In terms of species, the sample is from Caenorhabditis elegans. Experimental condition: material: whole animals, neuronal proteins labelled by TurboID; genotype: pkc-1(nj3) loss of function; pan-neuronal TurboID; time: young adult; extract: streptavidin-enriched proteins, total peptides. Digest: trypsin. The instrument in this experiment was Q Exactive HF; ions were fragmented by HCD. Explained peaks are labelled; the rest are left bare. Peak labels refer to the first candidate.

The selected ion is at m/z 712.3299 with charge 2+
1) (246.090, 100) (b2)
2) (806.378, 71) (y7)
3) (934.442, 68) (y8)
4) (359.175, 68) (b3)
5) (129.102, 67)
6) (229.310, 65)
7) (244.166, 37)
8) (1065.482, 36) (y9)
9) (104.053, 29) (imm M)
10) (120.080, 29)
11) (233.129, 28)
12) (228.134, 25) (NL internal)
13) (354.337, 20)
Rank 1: MNLMQSVNEAMR (0.90)
Elemental formula: C56H98N18O19S3; Theoretical neutral mass: 1422.6418 Da; Matched intensity: 62%; Bond coverage: 4 of 11; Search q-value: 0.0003; Protein: 2-oxoisovalerate dehydrogenase subunit beta, mitochondrial (bckd-1b, Q93619); Position in protein: 45-56; Order not shown by the fragments: M1-N2, S6-R12